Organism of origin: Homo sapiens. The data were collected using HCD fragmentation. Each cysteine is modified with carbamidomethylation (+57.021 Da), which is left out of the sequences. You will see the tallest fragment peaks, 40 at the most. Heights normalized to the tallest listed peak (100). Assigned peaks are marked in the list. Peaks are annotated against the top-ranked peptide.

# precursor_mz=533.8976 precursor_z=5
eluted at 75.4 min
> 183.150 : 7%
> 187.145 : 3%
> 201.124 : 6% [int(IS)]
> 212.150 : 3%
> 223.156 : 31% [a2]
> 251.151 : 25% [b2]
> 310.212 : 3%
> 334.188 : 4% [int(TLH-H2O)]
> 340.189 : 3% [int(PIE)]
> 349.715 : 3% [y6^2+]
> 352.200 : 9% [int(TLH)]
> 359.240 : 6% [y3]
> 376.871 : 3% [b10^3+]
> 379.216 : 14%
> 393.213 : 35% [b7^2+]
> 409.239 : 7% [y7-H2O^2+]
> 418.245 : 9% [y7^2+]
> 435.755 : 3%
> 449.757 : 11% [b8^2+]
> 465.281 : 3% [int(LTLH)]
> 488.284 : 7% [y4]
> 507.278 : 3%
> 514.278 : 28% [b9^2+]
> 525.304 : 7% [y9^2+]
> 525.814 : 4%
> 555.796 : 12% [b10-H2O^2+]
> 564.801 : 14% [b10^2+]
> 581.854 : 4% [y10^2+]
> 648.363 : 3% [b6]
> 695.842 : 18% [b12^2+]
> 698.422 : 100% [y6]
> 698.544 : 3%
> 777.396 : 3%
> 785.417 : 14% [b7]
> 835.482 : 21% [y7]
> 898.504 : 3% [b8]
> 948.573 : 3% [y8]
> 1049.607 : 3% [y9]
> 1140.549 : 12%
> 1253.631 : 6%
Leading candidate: HISRPGHIETFDLLTLHPIEIAR (secure, 99%)
Monoisotopic mass: 2664.4500 Da
Explained intensity: 86%
From protein: Son of sevenless homolog 1 (SOS1, Q07889)
Location: 764-786
Taxon: Homo sapiens
Measured neutral mass: 2664.452 Da